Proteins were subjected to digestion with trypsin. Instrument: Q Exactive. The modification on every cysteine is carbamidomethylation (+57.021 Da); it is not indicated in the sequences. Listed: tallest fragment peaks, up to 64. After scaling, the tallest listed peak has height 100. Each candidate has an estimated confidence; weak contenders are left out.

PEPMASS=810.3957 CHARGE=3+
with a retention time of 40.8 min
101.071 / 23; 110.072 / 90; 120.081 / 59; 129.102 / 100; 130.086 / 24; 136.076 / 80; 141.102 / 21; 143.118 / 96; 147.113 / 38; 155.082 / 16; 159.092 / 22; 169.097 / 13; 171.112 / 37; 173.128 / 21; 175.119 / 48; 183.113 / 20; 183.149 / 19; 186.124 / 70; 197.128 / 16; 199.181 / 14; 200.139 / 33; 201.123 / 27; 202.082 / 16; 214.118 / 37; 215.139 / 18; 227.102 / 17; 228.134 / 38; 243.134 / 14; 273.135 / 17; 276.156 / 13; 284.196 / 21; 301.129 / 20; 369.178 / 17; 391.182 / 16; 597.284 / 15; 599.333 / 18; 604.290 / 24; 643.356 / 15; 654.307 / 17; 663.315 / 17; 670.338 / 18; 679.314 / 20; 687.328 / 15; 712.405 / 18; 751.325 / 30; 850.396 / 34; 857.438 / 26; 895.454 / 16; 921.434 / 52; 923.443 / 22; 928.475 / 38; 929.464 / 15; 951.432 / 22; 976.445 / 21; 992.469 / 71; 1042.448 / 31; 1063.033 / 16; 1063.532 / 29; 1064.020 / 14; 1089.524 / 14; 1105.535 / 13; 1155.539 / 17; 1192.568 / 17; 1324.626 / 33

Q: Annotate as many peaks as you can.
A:
ion	m/z
y(1) +K	147.113
y(2) +E	276.156
y(3) +D	391.182
y(5) +NV	604.290
y(6) +M[Oxidation]	751.325
y(7) +V	850.396
y(8) +A	921.434
y(9) +A	992.469
b(2) +LN	228.134
b(6)	679.314
b(8) +PF	923.443
b(12)	1324.626
y(1)-H2O	129.102
y(1)-NH3	130.086
y(6)-CH4SO	687.328
y(8)-CH4SO	857.438
y(9)-CH4SO	928.475
b(11)-H2O	1192.568
b(11)-NH3 2+	597.284
b(12)-NH3 2+	654.307
a(2)	200.139
immonium Q	101.071
immonium H	110.072
immonium F	120.081

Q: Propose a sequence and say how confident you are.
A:
1. LNEGQHPFSLSNIAAVM[Oxidation]NVDEK, probability 99%